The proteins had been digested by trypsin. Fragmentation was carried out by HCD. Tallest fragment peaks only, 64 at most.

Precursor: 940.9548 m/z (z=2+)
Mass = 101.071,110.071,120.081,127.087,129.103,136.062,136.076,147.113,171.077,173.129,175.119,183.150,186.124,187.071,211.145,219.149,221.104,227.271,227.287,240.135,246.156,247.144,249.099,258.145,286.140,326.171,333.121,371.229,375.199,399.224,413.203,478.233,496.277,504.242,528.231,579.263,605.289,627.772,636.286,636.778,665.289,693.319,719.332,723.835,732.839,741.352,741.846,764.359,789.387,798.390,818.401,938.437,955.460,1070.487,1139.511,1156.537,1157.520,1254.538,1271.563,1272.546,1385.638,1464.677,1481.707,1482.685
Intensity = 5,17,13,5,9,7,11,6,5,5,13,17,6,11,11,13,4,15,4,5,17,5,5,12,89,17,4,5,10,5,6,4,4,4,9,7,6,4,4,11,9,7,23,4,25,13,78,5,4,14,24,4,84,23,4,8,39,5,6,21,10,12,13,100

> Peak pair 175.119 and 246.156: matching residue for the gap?
Observed difference: 71.037. Matching residue: alanine (A). Residue mass: 71.037.

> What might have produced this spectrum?
ADVLPLDSN(deam)HVNTEEAR [99%]

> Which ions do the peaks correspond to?
110.071: imm. H, 175.119: y1, 183.150: internal LP-CO, 187.071: b2, 211.145: internal LP, 246.156: y2, 258.145: a3, 286.140: b3, 326.171: internal PLD, 371.229: a4, 375.199: y3, 399.224: b4, 413.203: internal PLDS, 478.233: y8++, 496.277: b5, 504.242: y4, 528.231: internal PLDSN(deam), 579.263: y10++, 605.289: y5, 627.772: y11-H2O++, 636.778: y11++, 665.289: internal PLDSN(deam)H, 693.319: y12++, 719.332: y6, 732.839: y13-H2O++, 741.846: y13++, 789.387: y14-H2O++, 798.390: y14++, 818.401: y7, 938.437: y8-NH3, 955.460: y8, 1070.487: y9, 1139.511: y10-H2O, 1157.520: y10, 1254.538: y11-H2O, 1272.546: y11, 1385.638: y12, 1464.677: y13-H2O, 1482.685: y13

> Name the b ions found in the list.
b2, b3, b4 and b5.

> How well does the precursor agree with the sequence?
We calculate m/z 940.9529, so the error is +2.1 ppm.